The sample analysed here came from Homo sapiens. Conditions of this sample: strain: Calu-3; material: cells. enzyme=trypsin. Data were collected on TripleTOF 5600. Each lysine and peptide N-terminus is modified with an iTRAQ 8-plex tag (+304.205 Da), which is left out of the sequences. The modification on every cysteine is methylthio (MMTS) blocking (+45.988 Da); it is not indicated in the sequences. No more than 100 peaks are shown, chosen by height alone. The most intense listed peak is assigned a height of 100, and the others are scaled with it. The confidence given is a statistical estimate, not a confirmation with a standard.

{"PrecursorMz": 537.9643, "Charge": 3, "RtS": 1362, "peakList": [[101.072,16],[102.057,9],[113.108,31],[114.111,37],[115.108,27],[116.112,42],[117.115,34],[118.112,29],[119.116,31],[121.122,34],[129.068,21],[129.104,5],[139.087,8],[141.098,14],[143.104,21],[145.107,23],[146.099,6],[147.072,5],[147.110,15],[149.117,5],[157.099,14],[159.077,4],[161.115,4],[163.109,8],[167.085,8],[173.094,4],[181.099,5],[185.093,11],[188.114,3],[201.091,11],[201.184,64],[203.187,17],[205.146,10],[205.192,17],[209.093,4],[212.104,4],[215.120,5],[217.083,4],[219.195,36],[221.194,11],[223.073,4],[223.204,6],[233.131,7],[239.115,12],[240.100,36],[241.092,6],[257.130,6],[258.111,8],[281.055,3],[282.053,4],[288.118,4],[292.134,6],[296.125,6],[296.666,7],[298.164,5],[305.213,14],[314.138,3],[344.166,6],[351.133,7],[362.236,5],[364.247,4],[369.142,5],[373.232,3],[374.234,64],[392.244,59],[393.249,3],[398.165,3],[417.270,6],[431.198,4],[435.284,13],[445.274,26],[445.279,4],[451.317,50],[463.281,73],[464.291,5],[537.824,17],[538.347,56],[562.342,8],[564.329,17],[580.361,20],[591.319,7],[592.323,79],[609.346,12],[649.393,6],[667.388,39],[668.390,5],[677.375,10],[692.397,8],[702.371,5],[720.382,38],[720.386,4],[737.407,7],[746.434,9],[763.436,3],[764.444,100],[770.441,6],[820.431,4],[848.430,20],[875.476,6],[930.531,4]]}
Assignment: SAEQQPSEK - 99%
Modified residues: only the fixed ones | Formula: C54[13C]14H114N18[15N]2O24 | Monoisotopic mass: 1610.8725 Da | Precursor error: -0.9 ppm | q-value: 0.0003 | Species: Homo sapiens
Peaks accounted for: y4 764.444, b3 592.323, b2 463.281, b1 392.244, y1 451.317, reporter ion 116.112, y3 667.388, b4 720.382, reporter ion 114.111, reporter ion 121.122, reporter ion 117.115, reporter ion 113.108, reporter ion 119.116, reporter ion 118.112, reporter ion 115.108, b2-H2O 445.274, y2 580.361, a3 564.329, Q immonium 101.072, whole tag 305.213, a2 435.284, PS internal 185.093, y4-H2O 746.434, y5-NH3 875.476, y3 M+1 668.390, b4-H2O 702.371, SE internal 217.083, a1 364.247, b1 M+1 393.249